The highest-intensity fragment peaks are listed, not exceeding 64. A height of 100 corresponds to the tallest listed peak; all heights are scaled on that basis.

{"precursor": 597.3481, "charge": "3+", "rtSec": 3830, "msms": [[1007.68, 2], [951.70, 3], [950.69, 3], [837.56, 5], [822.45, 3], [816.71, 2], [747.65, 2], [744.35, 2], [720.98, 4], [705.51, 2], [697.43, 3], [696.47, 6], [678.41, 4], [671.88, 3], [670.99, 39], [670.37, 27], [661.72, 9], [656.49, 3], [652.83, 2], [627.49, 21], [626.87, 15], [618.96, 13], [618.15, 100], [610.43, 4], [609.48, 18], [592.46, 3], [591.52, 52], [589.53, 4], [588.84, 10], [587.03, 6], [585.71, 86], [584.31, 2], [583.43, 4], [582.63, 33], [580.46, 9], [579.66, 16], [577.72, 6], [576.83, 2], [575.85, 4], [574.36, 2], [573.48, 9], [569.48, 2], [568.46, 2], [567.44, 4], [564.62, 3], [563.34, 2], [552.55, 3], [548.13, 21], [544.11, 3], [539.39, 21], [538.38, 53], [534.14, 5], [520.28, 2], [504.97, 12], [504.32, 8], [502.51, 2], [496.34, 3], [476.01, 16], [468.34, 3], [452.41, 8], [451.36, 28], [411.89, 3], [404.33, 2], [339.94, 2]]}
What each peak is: 404.33 -> b1 | 451.36 -> y1 | 452.41 -> y1 iso1 | 476.01 -> b6++ | 538.38 -> y2 | 548.13 -> b8++ | 567.44 -> b2 | 582.63 -> b9-H2O++ | 609.48 -> y3 | 610.43 -> y3 iso1 | 618.15 -> b10-H2O++ | 626.87 -> b10++ | 661.72 -> b11-H2O++ | 670.37 -> b11++ | 678.41 -> y4-H2O | 696.47 -> y4 | 697.43 -> y4 iso1 | 837.56 -> b5 | 950.69 -> b6 | 1007.68 -> b7
Sequence: (+304.21)-VYVGNLGSSASK(+304.21) (99%)
PTMs: a TMTpro tag on the N-terminus and a TMTpro tag on K12 | Chemical formula: C67[13C]14H134N16[15N]4O24 | Cleavages seen: 9 of 11 | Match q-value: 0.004

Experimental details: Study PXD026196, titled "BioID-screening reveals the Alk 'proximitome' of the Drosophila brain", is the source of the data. The biological material was derived from Drosophila melanogaster. The sample: material: larval brain; extract: streptavidin pull-down of biotinylated proteins. Protein cleavage by trypsin. Mass spectrometer: Orbitrap Fusion Lumos. Fragmentation method: CID. Fragment tolerance: 0.5 m/z.